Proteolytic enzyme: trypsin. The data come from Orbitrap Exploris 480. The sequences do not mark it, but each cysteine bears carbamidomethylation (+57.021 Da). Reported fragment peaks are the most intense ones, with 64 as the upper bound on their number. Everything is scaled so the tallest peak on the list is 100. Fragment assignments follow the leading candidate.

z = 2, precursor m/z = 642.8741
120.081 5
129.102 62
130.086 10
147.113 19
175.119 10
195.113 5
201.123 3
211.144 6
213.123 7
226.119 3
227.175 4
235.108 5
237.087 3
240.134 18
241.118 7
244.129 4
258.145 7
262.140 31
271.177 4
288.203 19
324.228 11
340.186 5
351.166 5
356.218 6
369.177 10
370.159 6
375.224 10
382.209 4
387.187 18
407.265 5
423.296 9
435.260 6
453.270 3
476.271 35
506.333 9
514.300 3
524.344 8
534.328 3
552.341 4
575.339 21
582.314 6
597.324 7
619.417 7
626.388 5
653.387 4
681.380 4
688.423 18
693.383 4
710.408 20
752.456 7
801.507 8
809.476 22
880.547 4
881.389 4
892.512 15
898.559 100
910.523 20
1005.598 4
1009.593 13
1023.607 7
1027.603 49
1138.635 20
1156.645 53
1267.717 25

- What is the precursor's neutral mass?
  1283.734 Da [(m/z − 1.00728) × 2].

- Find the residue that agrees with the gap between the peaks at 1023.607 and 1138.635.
  Measured gap 115.028 versus residue mass 115.027: a match to aspartate (D).

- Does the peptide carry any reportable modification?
  No modification to report.

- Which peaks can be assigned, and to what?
  y(1) = 147.113; y(2) = 262.140; y(3) = 375.224; y(4) = 476.271; y(5) = 575.339; y(6) = 688.423; y(7) = 801.507; y(8) = 898.559; y(9) = 1027.603; y(9)++ = 514.300; y(10) = 1156.645; b(2) = 258.145; b(3) = 387.187; b(5) = 597.324; b(6) = 710.408; b(7) = 809.476; b(8) = 910.523; b(9) = 1023.607; b(10) = 1138.635; y(1)-H2O = 129.102; y(1)-NH3 = 130.086; y(2)-H2O = 244.129; y(8)-H2O = 880.547; y(9)-H2O = 1009.593; b(2)-H2O = 240.134; b(2)-NH3 = 241.118; b(3)-H2O = 369.177; b(3)-NH3 = 370.159; b(6)-NH3 = 693.383; b(8)-H2O = 892.512; b(9)-H2O = 1005.598; int(VT) = 201.123; int(PL) = 211.144; int(LL) = 227.175; int(PLL) = 324.228; int(EPL) = 340.186; int(PLLV) = 423.296; int(EPLL) = 453.270; int(PLLVT) = 524.344

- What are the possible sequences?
  - KEEPLLVTIDK [0.99]